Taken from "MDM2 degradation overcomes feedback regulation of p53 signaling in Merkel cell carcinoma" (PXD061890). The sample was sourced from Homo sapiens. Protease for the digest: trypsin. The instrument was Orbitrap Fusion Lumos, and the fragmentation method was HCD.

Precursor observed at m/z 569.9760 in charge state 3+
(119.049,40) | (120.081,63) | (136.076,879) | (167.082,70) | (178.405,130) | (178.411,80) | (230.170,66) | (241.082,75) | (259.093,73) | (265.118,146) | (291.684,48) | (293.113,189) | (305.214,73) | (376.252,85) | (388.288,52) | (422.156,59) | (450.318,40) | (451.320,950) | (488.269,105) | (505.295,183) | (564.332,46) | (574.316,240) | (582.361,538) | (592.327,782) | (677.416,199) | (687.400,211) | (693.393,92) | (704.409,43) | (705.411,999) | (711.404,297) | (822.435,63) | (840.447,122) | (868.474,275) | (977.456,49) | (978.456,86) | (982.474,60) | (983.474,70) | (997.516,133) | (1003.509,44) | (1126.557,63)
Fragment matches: [(705.411, "b4"), (451.320, "y1"), (136.076, "Y immonium"), (592.327, "b3"), (582.361, "y2"), (711.404, "y3"), (868.474, "b5"), (574.316, "b3-H2O"), (687.400, "b4-H2O"), (677.416, "a4"), (293.113, "YE internal"), (505.295, "b2"), (265.118, "YE-CO internal"), (997.516, "b6"), (840.447, "y4"), (693.393, "y3-H2O"), (376.252, "b1"), (241.082, "EE-H2O internal"), (259.093, "EE internal"), (305.214, "cleaved tag"), (1126.557, "b7"), (822.435, "y4-H2O"), (422.156, "YEE internal"), (291.684, "y2++"), (564.332, "a3"), (1003.509, "y5")]
Likeliest peptide: (+304.21)-AESIYEEMK(+304.21), probability 99%
Modified residues: a TMTpro tag on the N-terminus and a TMTpro tag on K9 | Elemental formula: C63[13C]14H124N12[15N]4O24S | Calculated mass: 1706.9046 Da | Share of listed intensity explained: 88% | Cleavages seen: 8 of 8 | Precursor neutral mass: 1706.906 Da | Stretches of unproven order: none